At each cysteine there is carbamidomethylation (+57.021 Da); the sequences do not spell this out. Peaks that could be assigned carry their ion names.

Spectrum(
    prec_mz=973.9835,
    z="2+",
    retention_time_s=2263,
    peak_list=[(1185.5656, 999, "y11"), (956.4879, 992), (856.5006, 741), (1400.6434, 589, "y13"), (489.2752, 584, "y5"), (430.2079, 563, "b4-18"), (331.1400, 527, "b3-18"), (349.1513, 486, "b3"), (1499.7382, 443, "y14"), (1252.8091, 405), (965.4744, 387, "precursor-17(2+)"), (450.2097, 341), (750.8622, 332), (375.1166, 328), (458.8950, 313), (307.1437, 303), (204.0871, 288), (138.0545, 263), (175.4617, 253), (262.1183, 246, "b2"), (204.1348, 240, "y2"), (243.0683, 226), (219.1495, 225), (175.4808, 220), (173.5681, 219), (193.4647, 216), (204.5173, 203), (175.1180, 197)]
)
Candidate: FNSVVTNPQGHYNPSTGK (fairly high)
PTMs: none
Elemental formula: C85H127N25O28
Calculated monoisotopic mass: 1945.9282 Da
Matched intensity: 45%
Bonds covered: 7 of 17
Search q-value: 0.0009
Precursor neutral mass: 1945.952 Da

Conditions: The sample was obtained from Mus musculus. Sample conditions: material: brain tryptic digest; dose: 100 ng peptide injected. The digesting enzyme was trypsin. Which instrument and fragmentation? Q Exactive and HCD.